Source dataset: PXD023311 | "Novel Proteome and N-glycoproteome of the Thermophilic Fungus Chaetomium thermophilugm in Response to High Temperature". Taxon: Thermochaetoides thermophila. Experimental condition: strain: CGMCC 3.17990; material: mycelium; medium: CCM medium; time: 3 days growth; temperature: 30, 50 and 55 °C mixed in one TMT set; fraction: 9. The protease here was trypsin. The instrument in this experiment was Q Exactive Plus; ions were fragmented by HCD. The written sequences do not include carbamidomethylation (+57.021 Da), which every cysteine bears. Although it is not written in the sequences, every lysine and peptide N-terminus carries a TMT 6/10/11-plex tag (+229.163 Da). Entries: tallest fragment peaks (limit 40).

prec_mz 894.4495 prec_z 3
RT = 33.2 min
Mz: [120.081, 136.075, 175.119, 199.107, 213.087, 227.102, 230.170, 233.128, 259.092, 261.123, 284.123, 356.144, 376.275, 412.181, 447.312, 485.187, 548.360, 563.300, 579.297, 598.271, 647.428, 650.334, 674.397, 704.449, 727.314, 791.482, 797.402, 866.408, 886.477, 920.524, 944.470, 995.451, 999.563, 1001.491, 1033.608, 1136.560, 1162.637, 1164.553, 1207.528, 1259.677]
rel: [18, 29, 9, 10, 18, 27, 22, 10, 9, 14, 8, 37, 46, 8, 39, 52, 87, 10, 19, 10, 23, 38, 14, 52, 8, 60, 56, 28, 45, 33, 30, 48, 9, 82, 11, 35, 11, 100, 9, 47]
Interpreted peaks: {"1164.55": "b8", "548.36": "y3", "1001.49": "b7", "791.48": "y6", "797.40": "b5", "704.45": "y5", "485.19": "int PEEE", "376.28": "y1", "447.31": "y2", "650.33": "b4", "356.14": "int PEE", "1136.56": "a8", "920.52": "y7", "944.47": "b6", "136.08": "Y immonium", "227.10": "int PE", "647.43": "y4", "230.17": "whole tag", "579.30": "b3", "120.08": "F immonium", "261.12": "int YP", "1033.61": "y8", "199.11": "int PE-28", "233.13": "int YP-28", "598.27": "int PEEEL", "259.09": "int EE", "727.31": "int PEEELE"}
Match: DAYAFFGYPEEELESGVTAK
ID confidence: confident, 99%
Other possibilities: none in contention
PTMs: only the fixed ones; Formula: C118[13C]8H183N23[15N]2O39; Share of listed intensity explained: 78%; Bond coverage: 14 of 19; Protein match: Uncharacterized protein (CTHT_0066560, G0SGJ6); Position in protein: 138-157; Protein's organism: Chaetomium thermophilum; Observed mass: 2680.327 Da; Order taken from the database: D1-Y3, P9-E12